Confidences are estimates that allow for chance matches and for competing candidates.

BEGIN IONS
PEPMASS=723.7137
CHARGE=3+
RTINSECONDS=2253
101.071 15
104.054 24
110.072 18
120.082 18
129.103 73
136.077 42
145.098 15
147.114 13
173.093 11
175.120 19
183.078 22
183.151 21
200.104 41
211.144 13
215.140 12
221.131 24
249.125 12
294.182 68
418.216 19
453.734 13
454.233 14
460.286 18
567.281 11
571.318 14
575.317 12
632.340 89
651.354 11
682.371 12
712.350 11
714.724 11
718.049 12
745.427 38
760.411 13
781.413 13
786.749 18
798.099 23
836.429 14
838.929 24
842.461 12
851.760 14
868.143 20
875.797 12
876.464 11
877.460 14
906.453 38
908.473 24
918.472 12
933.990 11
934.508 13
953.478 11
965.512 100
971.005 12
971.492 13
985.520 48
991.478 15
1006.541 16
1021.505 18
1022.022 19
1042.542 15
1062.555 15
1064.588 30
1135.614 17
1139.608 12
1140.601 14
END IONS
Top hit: AQPPVPGMQQAVGYIGDAITR (confident)
Elemental formula: C95H153N27O29S | Calculated mass: 2168.1048 Da | Mass error: +6.7 ppm | Explained intensity: 47% | Bond coverage: 11 of 20 | Species: Acididesulfobacillus acetoxydans | Neutral mass: 2168.119 Da
Ion assignments:
| m/z | ion |
|---|---|
| 965.51 | y9 |
| 632.34 | y6 |
| 294.18 | internal PPV |
| 985.52 | y19++ |
| 136.08 | immonium Y |
| 200.10 | b2 |
| 906.45 | b9 |
| 745.43 | y7 |
| 1064.59 | y10 |
| 838.93 | y16++ |
| 104.05 | immonium M |
| 183.08 | b2-NH3 |
| 175.12 | y1 |
| 460.29 | y4 |
| 1135.61 | y11 |
| 101.07 | immonium Q |
| 575.32 | y5 |
| 215.14 | internal IT |

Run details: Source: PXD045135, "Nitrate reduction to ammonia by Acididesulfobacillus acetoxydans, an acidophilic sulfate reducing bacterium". Taxon: Acididesulfobacillus acetoxydans. Sample conditions: strain: DSM 29876; material: cells; medium: anoxic basal medium with glycerol and yeast extract; time: mid-exponential phase; treatment: nitrate as electron acceptor (20 mM nitrate). The peptides come from proteins digested with trypsin. Spectra were recorded on Orbitrap Exploris 480 using HCD fragmentation.